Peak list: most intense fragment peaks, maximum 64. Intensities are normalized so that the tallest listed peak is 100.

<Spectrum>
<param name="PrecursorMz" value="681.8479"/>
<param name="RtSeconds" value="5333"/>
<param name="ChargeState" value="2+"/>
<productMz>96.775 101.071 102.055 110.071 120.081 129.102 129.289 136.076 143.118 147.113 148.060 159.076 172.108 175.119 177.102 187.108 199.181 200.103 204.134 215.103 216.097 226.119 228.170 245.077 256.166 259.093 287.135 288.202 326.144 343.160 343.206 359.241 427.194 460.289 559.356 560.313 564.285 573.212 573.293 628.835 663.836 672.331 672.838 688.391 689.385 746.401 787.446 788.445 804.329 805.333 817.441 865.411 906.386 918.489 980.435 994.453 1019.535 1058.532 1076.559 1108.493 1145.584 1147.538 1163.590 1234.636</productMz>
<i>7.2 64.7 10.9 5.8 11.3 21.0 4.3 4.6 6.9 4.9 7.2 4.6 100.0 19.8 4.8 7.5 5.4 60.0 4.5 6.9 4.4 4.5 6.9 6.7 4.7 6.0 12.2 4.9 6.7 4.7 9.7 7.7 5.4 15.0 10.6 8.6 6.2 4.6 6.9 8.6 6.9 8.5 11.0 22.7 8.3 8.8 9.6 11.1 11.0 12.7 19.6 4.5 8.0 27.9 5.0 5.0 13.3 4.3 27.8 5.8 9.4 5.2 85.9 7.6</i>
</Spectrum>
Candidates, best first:
1) [+57.0215]-AASGTTEEVTALR, probability 80%
Observed mass: 1361.681 Da
Ions assigned: {"101.071": "a1", "102.055": "immonium E", "159.076": "internal AS", "172.108": "a2", "175.119": "y1", "200.103": "b2", "216.097": "internal ASG", "259.093": "internal EE", "287.135": "b3", "288.202": "y2", "326.144": "b4-18", "359.241": "y3", "427.194": "b5-18", "460.289": "y4", "559.356": "y5", "573.293": "y11-18^2", "672.838": "prec-18^2", "804.329": "b8", "817.441": "y7", "918.489": "y8", "1019.535": "y9", "1076.559": "y10", "1145.584": "y11-18", "1163.590": "y11", "1234.636": "y12"}

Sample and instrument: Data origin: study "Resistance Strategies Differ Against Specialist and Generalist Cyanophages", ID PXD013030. Conditions of this sample: organism: Synechococcus; treatment: cyanophage infection. Protein digestion was performed with trypsin. These are HCD spectra acquired on Q Exactive.